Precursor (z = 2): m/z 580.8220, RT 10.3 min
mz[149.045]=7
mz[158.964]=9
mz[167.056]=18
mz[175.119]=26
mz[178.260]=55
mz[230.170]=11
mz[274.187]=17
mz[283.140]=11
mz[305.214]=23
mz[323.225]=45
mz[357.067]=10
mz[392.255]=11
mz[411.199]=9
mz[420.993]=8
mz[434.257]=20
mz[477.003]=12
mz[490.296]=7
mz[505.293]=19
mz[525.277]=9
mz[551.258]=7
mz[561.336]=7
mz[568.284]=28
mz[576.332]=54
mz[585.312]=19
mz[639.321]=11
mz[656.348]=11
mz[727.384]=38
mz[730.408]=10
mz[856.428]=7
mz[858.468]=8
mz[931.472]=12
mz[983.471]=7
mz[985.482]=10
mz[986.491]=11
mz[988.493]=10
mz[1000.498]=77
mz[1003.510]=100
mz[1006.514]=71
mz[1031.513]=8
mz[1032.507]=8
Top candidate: (+304.21)-EAAPGQQR (confidence 99%)
Modified residues: a TMTpro tag on the N-terminus | Molecular formula: C42[13C]7H82N14[15N]2O16 | Calculated monoisotopic mass: 1159.6270 Da | Precursor mass error: +2.1 ppm | Bond coverage: 6 of 7 | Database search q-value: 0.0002 | Organism: Mus musculus | Order not fixed by the main ion series: P4-G5
Peaks accounted for: 175.119 y1; 283.140 PGQ internal; 305.214 whole tag; 411.199 PGQQ internal; 434.257 b1; 505.293 b2; 568.284 y5-NH3; 576.332 b3; 585.312 y5; 639.321 y6-NH3; 656.348 y6; 727.384 y7; 730.408 b5; 858.468 b6

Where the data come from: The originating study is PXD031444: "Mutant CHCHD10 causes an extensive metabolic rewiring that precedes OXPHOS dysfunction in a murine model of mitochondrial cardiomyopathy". The sample comes from Mus musculus. Recorded for this sample: material: heart. Digested with trypsin. Acquisition: HCD on Orbitrap Fusion Lumos.